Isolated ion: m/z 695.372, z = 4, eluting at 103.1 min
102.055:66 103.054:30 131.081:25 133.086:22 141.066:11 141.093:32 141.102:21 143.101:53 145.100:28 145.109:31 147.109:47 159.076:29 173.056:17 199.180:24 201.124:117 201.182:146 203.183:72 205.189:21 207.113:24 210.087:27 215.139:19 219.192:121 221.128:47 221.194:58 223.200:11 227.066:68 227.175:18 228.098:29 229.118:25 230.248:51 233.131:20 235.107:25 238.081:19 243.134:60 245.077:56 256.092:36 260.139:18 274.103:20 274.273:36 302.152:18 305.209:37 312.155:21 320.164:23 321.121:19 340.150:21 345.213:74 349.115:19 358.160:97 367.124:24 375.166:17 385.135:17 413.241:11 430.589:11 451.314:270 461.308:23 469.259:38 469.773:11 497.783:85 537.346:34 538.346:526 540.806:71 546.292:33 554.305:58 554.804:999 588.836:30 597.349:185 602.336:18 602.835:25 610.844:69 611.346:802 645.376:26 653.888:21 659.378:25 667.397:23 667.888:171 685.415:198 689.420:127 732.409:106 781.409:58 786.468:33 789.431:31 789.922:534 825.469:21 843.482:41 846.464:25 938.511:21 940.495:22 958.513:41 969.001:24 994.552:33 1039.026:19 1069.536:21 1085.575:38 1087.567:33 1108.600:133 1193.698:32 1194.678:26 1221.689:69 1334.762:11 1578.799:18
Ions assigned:
451.314	y1 +K[iTRAQ8plex]
538.346	y2 +S
685.415	y3 +F
786.468	y4 +T
843.482	y5 +G
958.513	y6 +D
1087.567	y7 +E
461.308	b1 +[iTRAQ8plex]-R
689.420	b3 +LD
345.213	b3(2+)
994.552	b6 +FTG
497.783	b6(2+)
1108.600	b7 +N
554.804	b7(2+)
1221.689	b8 +L
611.346	b8(2+)
1334.762	b9 +I
667.888	b9(2+)
732.409	b10(2+) +E
789.922	b11(2+) +D
846.464	b12(2+) +I
667.397	y3-H2O
825.469	y5-H2O
413.241	y5-H2O(2+)
940.495	y6-H2O
1069.536	y7-H2O
546.292	b7-NH3(2+)
602.336	b8-H2O(2+)
602.835	b8-NH3(2+)
659.378	b9-NH3(2+)
781.409	b11-NH3(2+)
1039.026	b16-NH3(2+)
131.081	int(TG-CO)
141.066	int(TG-H2O)
159.076	int(TG)
173.056	int(DG)
199.180	int(LI-CO)
201.124	int(LD-CO)
207.113	int(FS-CO)
215.139	int(IE-CO)
227.066	int(ED-H2O)
227.175	int(LI)
229.118	int(LD)
235.107	int(FS)
243.134	int(IE)
245.077	int(ED)
256.092	int(DGT-H2O)
274.103	int(DGT)
340.150	int(IED-H2O)
358.160	int(IED)
102.055	Imm-E
305.209	intact tag
Proposed sequence: [iTRAQ8plex]-RLDFTGNLIEDIEDGTFSK[iTRAQ8plex] (confidence 0.99)
Modified residues: an iTRAQ 8-plex tag on the N-terminus and an iTRAQ 8-plex tag on K19; Formula: C109[13C]14H196N30[15N]2O40; Calculated monoisotopic mass: 2777.4697 Da; Intensity explained: 75%; Cleavages seen: 15 of 18; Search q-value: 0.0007; Protein match: Mimecan (OGN, P20774); Precursor neutral mass: 2777.459 Da; Stretches of unproven order: L2-D3, F4-G6

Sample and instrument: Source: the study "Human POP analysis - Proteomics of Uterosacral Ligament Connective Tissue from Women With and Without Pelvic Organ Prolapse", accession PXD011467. Species sampled: Homo sapiens. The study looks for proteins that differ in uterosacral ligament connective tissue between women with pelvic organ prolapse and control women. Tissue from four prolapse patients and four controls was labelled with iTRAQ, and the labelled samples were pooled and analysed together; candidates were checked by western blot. The peptides result from digestion with trypsin. The measurements were made on Q Exactive.